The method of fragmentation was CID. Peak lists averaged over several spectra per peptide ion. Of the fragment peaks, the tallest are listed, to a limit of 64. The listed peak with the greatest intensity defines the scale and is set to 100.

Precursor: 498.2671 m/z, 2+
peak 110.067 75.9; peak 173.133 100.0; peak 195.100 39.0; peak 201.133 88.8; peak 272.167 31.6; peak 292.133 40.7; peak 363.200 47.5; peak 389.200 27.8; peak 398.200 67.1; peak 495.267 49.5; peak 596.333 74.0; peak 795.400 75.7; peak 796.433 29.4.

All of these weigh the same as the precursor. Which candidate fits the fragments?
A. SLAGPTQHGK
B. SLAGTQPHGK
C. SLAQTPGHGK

(C)

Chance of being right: 99%
Fragment assignments:
173.133 → a2
272.167 → b3
389.200 → y8-18^2+
398.200 → y4
495.267 → y5
596.333 → y6
795.400 → y8